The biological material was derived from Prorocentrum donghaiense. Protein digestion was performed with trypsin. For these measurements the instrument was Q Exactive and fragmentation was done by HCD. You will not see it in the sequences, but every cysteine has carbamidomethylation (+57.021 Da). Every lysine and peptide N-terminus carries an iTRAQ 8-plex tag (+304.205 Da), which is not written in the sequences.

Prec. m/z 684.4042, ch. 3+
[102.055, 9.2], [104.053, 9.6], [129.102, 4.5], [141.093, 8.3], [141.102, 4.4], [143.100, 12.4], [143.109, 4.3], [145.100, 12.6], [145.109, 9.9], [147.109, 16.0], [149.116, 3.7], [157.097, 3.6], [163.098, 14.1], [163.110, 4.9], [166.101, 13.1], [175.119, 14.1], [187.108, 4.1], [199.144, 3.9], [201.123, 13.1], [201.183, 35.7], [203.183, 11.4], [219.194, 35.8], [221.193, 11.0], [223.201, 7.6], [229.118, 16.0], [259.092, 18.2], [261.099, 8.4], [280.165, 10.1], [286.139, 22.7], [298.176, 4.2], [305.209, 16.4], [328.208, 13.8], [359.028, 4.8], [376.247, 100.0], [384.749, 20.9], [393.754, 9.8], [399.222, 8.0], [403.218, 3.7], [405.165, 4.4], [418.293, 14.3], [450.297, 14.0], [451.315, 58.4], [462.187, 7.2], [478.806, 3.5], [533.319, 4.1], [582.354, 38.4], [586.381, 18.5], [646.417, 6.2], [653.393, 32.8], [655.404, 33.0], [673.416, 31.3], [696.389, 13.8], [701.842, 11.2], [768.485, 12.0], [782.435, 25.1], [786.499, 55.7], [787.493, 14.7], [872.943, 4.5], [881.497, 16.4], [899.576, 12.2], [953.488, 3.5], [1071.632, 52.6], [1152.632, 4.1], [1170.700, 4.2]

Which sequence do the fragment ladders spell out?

The precursor, m/z 684.4042 with charge state 3+, has neutral mass 2050.191 Da.

Reading from the C-terminal end, the y series starts at water plus a proton (19.018):
y1 451.315: +432.297 = K(+304.21)
y2 582.354: +131.039 = M
y3 653.393: +71.039 = A
y4 782.435: +129.042 = E
y5 881.497: +99.062 = V
y 1152.632: +271.135 = a gap consistent with D + R
The whole peptide (MH+) lies 898.57 above the last y ion, matching unidentified residues

b series, read from the N-terminus, starting from a proton (1.007):
b1 376.247: +375.240 = A with the terminal +304.21
b3 586.381: +210.134 = a gap consistent with L/I + P
b4 673.416: +87.035 = S
b5 786.499: +113.083 = L/I
b6 899.576: +113.077 = L/I
b8 1071.632: +172.056 = a gap consistent with D + G
b9 1170.700: +99.068 = V

From these steps alone: A{210.134}SLL{172.056}VVEAMK. Any L could be I.

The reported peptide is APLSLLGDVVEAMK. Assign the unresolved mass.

PL accounts for the 210.134 gap (calc. 210.137).
GD accounts for the 172.056 gap (calc. 172.048).
Peptide mass: 2050.196 Da (calculated).

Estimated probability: 99%
Peak assignments: immonium E (102.06) | immonium M (104.05) | VV internal (199.14) | LS internal (201.12) | VE internal (229.12) | PLS-H2O internal (280.17) | LGD internal (286.14) | PLS internal (298.18) | cleaved tag (305.21) | b1 (376.25) | LLGD internal (399.22) | y1 (451.32) | y2 (582.35) | b3 (586.38) | y3 (653.39) | b4-H2O (655.40) | b4 (673.42) | b5-H2O (768.49) | y4 (782.44) | b5 (786.50) | y5 (881.50) | b6 (899.58) | b8 (1071.63) | y8 (1152.63) | b9 (1170.70)